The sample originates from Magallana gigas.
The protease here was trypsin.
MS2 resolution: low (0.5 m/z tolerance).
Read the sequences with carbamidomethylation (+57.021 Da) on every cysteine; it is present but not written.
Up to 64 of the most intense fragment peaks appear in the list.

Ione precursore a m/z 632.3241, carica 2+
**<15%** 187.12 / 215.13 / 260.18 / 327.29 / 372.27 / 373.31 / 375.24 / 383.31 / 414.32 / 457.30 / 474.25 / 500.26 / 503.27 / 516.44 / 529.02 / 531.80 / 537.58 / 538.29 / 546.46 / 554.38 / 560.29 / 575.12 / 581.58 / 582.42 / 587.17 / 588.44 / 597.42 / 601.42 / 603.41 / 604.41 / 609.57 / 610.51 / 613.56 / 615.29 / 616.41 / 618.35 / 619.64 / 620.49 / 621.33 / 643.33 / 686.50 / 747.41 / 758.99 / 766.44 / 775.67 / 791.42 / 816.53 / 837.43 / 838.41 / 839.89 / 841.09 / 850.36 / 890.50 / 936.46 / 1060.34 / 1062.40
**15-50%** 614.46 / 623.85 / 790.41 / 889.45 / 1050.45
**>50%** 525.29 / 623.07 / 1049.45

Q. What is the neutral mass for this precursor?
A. Neutral mass: 1262.634 Da; formula: (m/z − 1.00728) × 2.

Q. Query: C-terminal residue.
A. That is lysine (K).

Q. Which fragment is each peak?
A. 414.32: y4+; 643.33: y6+ +ND; 790.41: y7+ +F; 889.45: y8+ +V; 1049.45: y9+ +C; 525.29: y9++; 215.13: b2+ +TI; 375.24: b3+ +C; 474.25: b4+ +V; 621.33: b5+ +F; 850.36: b7+ +ND; 623.07: prec-H2O++; 791.42: y7+ 13C; 890.50: y8+ 13C; 1050.45: y9+ 13C

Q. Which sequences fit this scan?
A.
#1 TICVFNDPLGK: 0.99

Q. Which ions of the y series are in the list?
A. y4, y6, y7, y8 and y9.

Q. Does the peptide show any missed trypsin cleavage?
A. None were missed.

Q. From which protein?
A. Ankyrin-1 (CGI_10006436, K1R6Q9), residues 144 to 154; number of other genes with the same peptide: 6.